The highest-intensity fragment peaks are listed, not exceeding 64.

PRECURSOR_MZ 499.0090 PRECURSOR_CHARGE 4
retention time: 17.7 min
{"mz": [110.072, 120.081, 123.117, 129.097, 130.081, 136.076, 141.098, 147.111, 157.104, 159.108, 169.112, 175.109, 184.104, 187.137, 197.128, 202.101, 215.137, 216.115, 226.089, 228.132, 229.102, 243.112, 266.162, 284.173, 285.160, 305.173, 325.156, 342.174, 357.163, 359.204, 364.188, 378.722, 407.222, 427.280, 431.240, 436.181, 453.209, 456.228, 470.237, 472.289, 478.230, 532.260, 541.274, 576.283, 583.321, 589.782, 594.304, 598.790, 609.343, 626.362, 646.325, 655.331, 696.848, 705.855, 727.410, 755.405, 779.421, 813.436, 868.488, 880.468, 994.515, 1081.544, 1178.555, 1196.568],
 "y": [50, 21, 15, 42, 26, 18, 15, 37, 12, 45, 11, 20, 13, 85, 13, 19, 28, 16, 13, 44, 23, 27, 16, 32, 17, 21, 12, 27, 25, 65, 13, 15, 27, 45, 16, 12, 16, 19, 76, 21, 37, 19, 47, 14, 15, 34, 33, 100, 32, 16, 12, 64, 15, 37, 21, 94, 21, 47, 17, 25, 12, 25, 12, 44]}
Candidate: INNQLTLDSNTK[Carbamidomethyl]YFHK
Posterior probability: 0.90
Modified residues: carbamidomethylation on K12 | Molecular formula: C88H137N25O28 | Monoisotopic mass: 1992.0065 Da | Protein: Apolipoprotein B-100 (APOB, P04114) | Measured neutral mass: 1992.007 Da | Residues the ladder does not order: I1-N2
Assigned peaks:
immonium H: 110.072
immonium F: 120.081
immonium Y: 136.076
y1+: 147.111
internal LT-H2O: 197.128
internal LT: 215.137
b2+: 228.132
y2-H2O+: 266.162
y2+: 284.173
b3+: 342.174
y3+: 431.240
b4-NH3+: 453.209
b4+: 470.237
y8++: 541.274
b5+: 583.321
y9-H2O++: 589.782
y4+: 594.304
y9++: 598.790
y10-H2O++: 646.325
y10++: 655.331
y11-H2O++: 696.848
y11++: 705.855
y5+: 779.421
y6+: 880.468
y7+: 994.515
y8+: 1081.544
y9-H2O+: 1178.555
y9+: 1196.568

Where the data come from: The sample originates from Homo sapiens. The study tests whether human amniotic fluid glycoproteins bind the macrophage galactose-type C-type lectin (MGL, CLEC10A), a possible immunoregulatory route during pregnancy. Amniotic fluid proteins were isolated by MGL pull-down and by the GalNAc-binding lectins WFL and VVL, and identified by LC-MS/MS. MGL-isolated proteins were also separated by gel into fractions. Experimental condition: material: amniotic fluid. The sample was digested using trypsin. Data were collected on Orbitrap Exploris 480.